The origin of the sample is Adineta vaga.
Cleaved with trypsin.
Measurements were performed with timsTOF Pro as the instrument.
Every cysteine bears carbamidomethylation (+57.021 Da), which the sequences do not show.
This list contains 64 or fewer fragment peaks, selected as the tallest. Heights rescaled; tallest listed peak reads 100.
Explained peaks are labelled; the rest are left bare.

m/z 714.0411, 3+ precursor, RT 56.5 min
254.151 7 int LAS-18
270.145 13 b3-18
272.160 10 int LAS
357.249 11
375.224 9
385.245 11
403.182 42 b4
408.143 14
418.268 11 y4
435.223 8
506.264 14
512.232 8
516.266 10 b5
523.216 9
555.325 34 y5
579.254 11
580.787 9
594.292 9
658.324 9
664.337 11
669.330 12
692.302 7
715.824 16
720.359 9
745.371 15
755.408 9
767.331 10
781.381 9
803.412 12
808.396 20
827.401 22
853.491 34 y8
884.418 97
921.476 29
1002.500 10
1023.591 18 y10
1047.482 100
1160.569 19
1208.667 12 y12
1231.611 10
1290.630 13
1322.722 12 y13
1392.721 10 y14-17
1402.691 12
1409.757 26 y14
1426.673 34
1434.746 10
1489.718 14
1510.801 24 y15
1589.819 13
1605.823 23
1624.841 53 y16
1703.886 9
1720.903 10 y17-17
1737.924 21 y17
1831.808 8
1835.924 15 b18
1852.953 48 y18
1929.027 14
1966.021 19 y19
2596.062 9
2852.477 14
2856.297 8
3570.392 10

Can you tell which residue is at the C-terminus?
The residue is lysine (K).

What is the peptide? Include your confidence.
SSIDINTSNANGLNALHLASK (confidence 0.99)

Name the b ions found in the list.
b4, b5 and b18.